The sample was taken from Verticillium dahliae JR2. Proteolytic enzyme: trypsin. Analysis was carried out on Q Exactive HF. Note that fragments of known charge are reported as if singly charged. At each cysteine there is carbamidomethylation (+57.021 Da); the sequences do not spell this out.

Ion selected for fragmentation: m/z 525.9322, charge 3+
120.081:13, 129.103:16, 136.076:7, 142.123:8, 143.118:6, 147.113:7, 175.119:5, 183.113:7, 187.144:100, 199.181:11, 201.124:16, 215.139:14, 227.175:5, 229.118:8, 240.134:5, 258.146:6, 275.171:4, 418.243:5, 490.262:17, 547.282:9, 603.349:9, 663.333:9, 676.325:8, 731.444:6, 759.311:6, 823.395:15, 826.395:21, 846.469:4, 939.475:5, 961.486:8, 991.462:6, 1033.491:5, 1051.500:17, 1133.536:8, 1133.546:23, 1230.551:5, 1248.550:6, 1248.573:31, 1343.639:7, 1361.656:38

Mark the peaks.
y1+ +K 147.113
y2+ +Q 275.171
y4+ +SQ 490.262
y5+ +I 603.349
y6+ +K 731.444
y7+ +D 846.469
y10+ +GDD 1133.546
y11+ +D 1248.573
y12+ +L 1361.656
b2+ +TI 215.139
y1-H2O+ 129.103
y2-NH3+ 258.146
y11-H2O+ 1230.551
y12-H2O+ 1343.639
a2+ 187.144
internal IS-H2O 183.113
internal IL-CO 199.181
internal IS 201.124
internal IL 227.175
internal LD 229.118

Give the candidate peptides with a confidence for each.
{"TILDGDDDKISQQK": "near certain, 99%"}